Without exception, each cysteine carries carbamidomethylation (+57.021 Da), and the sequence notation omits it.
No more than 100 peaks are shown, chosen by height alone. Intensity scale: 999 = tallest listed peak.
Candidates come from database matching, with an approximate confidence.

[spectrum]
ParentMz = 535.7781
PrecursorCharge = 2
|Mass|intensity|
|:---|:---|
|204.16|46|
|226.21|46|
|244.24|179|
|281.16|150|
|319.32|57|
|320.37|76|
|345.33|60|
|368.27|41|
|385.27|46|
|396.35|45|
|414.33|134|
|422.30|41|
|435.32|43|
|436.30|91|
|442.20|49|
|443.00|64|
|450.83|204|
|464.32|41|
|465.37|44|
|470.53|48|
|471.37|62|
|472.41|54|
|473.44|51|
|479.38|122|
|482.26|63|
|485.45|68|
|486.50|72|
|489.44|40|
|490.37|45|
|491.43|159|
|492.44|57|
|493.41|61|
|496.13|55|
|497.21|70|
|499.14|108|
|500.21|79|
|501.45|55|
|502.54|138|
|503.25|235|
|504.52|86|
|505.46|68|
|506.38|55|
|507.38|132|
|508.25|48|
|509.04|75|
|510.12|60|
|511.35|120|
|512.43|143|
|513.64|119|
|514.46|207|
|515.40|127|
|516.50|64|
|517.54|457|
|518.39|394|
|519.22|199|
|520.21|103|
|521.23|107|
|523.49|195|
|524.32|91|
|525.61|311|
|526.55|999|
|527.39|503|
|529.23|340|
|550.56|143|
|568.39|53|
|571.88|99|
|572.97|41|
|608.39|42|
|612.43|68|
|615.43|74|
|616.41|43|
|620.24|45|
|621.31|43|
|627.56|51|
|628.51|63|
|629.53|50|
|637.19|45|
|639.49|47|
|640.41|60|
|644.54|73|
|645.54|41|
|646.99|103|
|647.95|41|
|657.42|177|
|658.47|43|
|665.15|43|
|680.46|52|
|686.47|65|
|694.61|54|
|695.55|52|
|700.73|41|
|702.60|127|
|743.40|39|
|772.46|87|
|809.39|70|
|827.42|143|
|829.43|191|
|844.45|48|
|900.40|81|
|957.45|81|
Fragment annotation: 244.24 [y2 +PK] | 345.33 [y3 +T] | 529.23 [y5 +PS] | 657.42 [y6 +Q] | 772.46 [y7 +D] | 829.43 [y8 +G] | 900.40 [y9 +A] | 450.83 [y9++] | 957.45 [y10 +G] | 479.38 [y10++] | 414.33 [b5] | 827.42 [b9] | 226.21 [y2-H2O] | 511.35 [y5-H2O] | 640.41 [y6-NH3] | 281.16 [b4-H2O] | 809.39 [b9-H2O] | 526.55 [parent-H2O++] | 658.47 [y6 isotope]
Best candidate: LGAGDQPSTPK 0.99
Monoisotopic mass: 1069.5404 Da
Precursor error: +1.2 ppm
Share of listed intensity explained: 31%
Bond coverage: 8 of 10
Organism: Magallana gigas
Order not shown by the fragments: P7-S8, P10-K11

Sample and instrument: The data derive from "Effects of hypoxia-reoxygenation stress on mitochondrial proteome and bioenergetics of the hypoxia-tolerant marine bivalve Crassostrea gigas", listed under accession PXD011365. organism=Magallana gigas. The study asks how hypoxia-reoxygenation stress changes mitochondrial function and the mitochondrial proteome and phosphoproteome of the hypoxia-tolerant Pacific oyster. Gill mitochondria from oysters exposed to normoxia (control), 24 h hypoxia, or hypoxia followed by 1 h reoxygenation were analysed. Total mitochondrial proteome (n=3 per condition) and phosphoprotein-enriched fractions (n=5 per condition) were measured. Experimental condition: material: gill mitochondria; extract: phosphoprotein-enriched mitochondrial proteins. The protease used was trypsin. Low-resolution MS/MS; allow 0.5 m/z on fragment masses.